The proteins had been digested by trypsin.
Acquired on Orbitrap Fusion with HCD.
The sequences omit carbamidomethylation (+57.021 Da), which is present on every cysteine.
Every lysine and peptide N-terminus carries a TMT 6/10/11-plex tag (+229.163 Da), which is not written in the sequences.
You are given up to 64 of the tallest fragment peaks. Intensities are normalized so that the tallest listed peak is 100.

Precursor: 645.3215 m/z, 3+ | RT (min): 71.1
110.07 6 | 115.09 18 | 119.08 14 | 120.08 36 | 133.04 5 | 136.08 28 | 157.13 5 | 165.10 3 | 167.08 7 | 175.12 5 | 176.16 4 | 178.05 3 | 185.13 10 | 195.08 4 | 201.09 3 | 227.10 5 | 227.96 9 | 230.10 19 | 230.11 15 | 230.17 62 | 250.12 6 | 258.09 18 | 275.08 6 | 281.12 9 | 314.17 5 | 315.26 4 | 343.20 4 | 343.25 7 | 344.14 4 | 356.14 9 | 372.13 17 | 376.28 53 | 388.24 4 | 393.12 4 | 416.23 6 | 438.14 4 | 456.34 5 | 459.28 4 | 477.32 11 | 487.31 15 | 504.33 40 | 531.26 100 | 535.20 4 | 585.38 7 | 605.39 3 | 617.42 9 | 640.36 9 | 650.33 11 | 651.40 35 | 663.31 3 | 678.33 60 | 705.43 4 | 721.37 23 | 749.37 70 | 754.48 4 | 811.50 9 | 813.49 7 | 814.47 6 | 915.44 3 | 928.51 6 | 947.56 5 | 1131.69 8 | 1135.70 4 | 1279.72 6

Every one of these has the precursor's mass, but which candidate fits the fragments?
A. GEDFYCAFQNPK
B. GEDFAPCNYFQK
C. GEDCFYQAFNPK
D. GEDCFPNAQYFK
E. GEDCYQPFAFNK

(B)
Matches (b and y ions) = 4 for A, 9 for B, 3 for C, 4 for D and 3 for E.

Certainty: firm
What each peak is: 120.08: Imm-F; 133.04: Imm-C(cam); 136.08: Imm-Y; 230.10: int. PC-CO; 230.17: whole tag; 258.09: int. PC; 275.08: int. CN; 372.13: int. PCN; 376.28: y1; 388.24: a2; 416.23: b2; 438.14: int. CNY; 487.31: y2-NH3; 504.33: y2; 531.26: b3; 535.20: int. PCNY; 650.33: a4; 651.40: y3; 678.33: b4; 721.37: a5; 749.37: b5; 814.47: y4; 928.51: y5